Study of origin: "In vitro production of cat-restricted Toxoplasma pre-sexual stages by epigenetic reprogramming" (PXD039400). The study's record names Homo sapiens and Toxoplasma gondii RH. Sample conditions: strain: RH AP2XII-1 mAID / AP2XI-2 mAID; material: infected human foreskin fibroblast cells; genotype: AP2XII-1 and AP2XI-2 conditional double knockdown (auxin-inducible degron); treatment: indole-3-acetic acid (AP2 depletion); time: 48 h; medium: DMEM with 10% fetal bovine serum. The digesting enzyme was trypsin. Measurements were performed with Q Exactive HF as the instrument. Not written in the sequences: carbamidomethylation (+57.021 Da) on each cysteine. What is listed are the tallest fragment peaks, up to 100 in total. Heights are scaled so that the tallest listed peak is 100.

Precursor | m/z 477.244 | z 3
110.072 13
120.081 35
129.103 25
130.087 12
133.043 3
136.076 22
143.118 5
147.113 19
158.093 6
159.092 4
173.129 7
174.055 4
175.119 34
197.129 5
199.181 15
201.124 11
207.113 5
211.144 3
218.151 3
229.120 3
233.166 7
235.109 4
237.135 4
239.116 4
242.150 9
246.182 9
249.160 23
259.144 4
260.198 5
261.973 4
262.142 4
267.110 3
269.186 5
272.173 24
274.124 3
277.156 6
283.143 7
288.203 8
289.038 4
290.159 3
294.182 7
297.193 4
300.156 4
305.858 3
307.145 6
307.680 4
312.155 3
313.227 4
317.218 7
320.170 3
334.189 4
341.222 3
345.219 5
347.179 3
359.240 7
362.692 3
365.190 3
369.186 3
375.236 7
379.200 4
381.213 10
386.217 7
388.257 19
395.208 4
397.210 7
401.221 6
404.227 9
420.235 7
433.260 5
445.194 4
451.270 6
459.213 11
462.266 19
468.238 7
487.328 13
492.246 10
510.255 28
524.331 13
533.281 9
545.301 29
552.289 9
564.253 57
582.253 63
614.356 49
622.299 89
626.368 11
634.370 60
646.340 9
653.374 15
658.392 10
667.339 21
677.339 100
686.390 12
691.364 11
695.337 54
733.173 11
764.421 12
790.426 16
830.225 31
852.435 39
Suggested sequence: HTDIDLLCSSLR (0.99)
Modifications: only the fixed ones; Theoretical neutral mass: 1428.7031 Da; Backbone bonds with an ion: 8 of 11; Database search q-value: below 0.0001; Stretches of unproven order: H1-T2, D3-D5
Ions assigned: y1 at 175.119 | y2 at 288.203 | y3 at 375.236 | y4 at 462.266 | y5 at 622.299 | b2 at 239.116 | b5 at 582.253 | b6 at 695.337 | y1-NH3 at 158.093 | a6 at 667.339 | internal-TDID at 445.194 | Imm-H at 110.072 | Imm-C(cam) at 133.043